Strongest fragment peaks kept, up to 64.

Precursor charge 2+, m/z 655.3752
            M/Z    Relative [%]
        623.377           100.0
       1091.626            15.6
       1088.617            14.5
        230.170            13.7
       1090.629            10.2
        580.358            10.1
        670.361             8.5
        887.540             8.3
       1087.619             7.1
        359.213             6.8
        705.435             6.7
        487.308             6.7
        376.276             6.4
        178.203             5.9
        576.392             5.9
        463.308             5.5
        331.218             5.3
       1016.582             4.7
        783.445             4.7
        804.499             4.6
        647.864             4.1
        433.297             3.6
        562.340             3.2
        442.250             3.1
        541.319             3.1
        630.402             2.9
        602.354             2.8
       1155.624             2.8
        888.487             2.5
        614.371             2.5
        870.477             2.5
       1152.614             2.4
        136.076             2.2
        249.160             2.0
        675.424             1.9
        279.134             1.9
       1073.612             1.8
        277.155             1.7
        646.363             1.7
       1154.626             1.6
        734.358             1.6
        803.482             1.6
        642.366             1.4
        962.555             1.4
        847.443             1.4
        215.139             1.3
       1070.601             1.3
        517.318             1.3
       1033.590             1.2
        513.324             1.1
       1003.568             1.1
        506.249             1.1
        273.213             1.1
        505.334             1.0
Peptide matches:
#1 [TMT6plex]-EM[Oxidation]VELSK[TMT6plex]: good
Molecular formula: C51[13C]8H102N10[15N]2O18S | Calculated mass: 1308.7365 Da | Mass error: -0.5 ppm | Intensity explained: 59% | Cleavages seen: 6 of 6 | Protein match: Vacuolar protein-sorting-associated protein 36 (Vps36, Q91XD6) | Taxon: Mus musculus | Observed mass: 1308.736 Da | Order not shown by the fragments: none
Fragment ions: 230.170 [whole tag], 331.218 [a1+], 359.213 [b1+], 376.276 [y1+], 442.250 [b2-CH4SO+], 463.308 [y2+], 506.249 [b2+], 541.319 [b3-CH4SO+], 576.392 [y3+], 623.377 [prec-CH4SO++], 670.361 [b4-CH4SO+], 705.435 [y4+], 734.358 [b4+], 783.445 [b5-CH4SO+], 804.499 [y5+], 847.443 [b5+], 870.477 [b6-CH4SO+], 887.540 [y6-CH4SO+]

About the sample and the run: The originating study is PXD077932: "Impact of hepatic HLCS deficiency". Taxon: Mus musculus. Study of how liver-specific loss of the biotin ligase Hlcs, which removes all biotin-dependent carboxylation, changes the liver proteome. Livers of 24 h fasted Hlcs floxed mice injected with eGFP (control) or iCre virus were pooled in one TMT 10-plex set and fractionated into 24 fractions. Experimental condition: run type: fraction series; material: liver; genotype: Hlcs floxed; time: 24 h fasted; tmt mix: eGFP-injected control and iCre-injected Hlcs liver knockout; fraction: 16. Digested with trypsin. Instrument: Orbitrap Fusion Lumos, HCD.